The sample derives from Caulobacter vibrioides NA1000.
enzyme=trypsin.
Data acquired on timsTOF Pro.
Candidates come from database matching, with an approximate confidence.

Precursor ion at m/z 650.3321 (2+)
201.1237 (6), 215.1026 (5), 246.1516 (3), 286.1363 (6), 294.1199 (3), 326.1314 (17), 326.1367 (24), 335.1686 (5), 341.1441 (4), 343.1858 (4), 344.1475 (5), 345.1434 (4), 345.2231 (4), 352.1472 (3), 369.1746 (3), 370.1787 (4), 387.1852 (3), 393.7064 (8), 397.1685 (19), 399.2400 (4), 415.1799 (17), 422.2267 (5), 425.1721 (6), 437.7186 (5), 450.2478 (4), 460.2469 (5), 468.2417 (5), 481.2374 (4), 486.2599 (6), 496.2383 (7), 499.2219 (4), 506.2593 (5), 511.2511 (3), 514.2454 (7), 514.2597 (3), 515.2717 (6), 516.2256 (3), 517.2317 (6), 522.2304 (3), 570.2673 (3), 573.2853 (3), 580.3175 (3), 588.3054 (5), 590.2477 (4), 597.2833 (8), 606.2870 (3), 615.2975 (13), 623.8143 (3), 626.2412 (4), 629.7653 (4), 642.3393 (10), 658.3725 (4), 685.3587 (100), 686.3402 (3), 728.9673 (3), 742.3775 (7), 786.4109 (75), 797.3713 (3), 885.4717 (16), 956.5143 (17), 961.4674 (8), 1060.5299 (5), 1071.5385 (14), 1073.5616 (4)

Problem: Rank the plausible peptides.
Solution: EVDAVTPQDVAR
Probability: 0.99
Other possibilities: none

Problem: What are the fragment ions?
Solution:
ion	m/z
a2	201.1237
int(VD)	215.1026
y2	246.1516
int(VDA)	286.1363
b3-H2O	326.1367
int(PQD)	341.1441
y6++	343.1858
b3	344.1475
y3	345.2231
a4	387.1852
y7++	393.7064
b4-H2O	397.1685
b4	415.1799
y4	460.2469
b5-H2O	496.2383
int(PQDVA)	511.2511
b5	514.2454
y5	588.3054
b6-H2O	597.2833
b6	615.2975
y6	685.3587
y7	786.4109
y8	885.4717
y9	956.5143
y10	1071.5385

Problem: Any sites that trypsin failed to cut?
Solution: It has none.

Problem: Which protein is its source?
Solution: Zinc protease (CCNA_03509, A0A0H3CBS2), residues 376 to 387.